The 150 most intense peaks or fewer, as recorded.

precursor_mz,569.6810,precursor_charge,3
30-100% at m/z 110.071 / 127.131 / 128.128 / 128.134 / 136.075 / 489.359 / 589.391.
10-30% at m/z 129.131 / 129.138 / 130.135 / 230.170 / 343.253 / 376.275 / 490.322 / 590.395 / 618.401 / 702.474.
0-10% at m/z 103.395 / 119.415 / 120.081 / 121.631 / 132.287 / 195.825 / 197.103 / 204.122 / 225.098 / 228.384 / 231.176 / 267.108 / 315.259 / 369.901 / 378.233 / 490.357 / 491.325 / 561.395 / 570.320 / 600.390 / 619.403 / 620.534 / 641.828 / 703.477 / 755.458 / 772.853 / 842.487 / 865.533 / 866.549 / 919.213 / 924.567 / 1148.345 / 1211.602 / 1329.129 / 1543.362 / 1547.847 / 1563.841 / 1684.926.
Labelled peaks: 376.275 [y1 +K[TMT6plex]]; 489.359 [y2 +L]; 618.401 [y3 +E]; 755.458 [y4 +H]; 378.233 [y4(2+)]; 842.487 [y5 +S]; 343.253 [b1 +[TMT6plex]-L]; 490.322 [b2 +F]; 589.391 [b3 +V]; 702.474 [b4 +I]; 865.533 [b5 +Y]; 600.390 [y3-18]; 315.259 [a1]; 561.395 [a3]; 197.103 [internal-SH-28]; 225.098 [internal-SH]; 267.108 [internal-HE]; 110.071 [imm(H)]; 120.081 [imm(F)]; 136.075 [imm(Y)]; 230.170 [tag ion]; 127.131 [tag reporter]; 128.128 [tag reporter]; 128.134 [tag reporter]; 129.131 [tag reporter]; 129.138 [tag reporter]; 130.135 [tag reporter]; 231.176 [tag ion iso1]; 491.325 [b2 iso1]; 590.395 [b3 iso1]; 619.403 [y3 iso1]; 703.477 [b4 iso1]
Plausible peptides:
1. [TMT6plex]-LFVIYSHELK[TMT6plex] (moderate, 70%)
2. [TMT6plex]-LFVIYSHEIK[TMT6plex] (very weak, 25%)

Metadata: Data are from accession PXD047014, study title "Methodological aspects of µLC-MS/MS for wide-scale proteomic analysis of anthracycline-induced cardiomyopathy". The sample under study is from Oryctolagus cuniculus. LV myocardium lysed in SDC/urea, TCEP/MMTS, acetone precipitation, Lys-C/trypsin digestion, TMT 10-plex labelling and pooling, high-pH reversed-phase fractionation, microflow (HALO C18, 1 mm) or nanoflow LC on Q Exactive Plus, positive mode MS2. Conditions of this sample: strain: New Zealand White; material: left ventricular myocardium; tmt channels: daunorubicin-treated and saline control, 3 animals each. Protein cleavage by trypsin. Fragmentation | HCD.